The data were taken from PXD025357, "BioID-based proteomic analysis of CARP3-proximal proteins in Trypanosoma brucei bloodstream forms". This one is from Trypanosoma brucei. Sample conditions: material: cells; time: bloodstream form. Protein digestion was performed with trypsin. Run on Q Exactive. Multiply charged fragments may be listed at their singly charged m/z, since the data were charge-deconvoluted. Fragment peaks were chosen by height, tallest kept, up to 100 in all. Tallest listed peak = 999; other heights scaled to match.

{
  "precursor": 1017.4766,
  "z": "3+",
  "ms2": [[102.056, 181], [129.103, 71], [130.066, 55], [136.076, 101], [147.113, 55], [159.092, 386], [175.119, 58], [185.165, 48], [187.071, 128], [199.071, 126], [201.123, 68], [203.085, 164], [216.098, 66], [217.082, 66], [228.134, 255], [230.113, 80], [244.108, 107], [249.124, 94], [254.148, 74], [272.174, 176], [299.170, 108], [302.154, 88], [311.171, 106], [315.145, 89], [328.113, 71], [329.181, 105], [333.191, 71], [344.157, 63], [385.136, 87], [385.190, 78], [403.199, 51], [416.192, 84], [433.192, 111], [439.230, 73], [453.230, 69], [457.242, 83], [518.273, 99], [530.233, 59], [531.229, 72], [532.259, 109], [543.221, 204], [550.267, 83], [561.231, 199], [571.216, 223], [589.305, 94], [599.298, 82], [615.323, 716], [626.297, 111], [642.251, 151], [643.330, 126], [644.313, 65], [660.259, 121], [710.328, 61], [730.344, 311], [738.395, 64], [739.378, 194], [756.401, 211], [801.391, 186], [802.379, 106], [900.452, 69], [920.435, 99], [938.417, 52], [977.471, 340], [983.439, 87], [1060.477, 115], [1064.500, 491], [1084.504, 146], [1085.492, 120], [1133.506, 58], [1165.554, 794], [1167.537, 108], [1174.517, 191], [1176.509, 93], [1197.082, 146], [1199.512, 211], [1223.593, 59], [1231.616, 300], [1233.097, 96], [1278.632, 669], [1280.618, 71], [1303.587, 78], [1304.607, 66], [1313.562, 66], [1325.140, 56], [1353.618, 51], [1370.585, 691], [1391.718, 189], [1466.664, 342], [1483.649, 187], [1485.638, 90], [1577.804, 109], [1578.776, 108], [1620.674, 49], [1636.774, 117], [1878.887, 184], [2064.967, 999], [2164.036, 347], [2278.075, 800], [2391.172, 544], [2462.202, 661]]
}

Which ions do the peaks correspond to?
175.119 y1, 272.174 y2, 615.323 y6, 730.344 y7, 801.391 y8, 900.452 y9, 1060.477 y10, 1303.587 y12, 1466.664 y13, 1636.774 y15, 1878.887 y17, 2064.967 y19, 2164.036 y20, 2278.075 y21, 2391.172 y22, 2462.202 y23, 1231.616 y23^2, 217.082 b2, 660.259 b6, 199.071 b2-H2O, 328.113 b3-H2O, 385.136 b4-H2O, 571.216 b5-H2O, 642.251 b6-H2O, 102.056 a1, 187.071 int. EG, 228.134 int. LN, 244.108 int. GW, 299.170 int. ALN, 315.145 int. GWA, 344.157 int. GNAT, 136.076 imm(Y), 159.092 imm(W)

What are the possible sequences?
1. ESEGWALNVGELEAVYKDC(cam)VAN(deam)GNATPR (prob. 0.99)

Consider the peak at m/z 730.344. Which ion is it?
At m/z 730.344: y7, corresponding to the last 7 residues (NGNATPR), charge 1+.

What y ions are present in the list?
y1, y2, y6, y7, y8, y9, y10, y12, y13, y15, y17, y19, y20, y21, y22 and y23.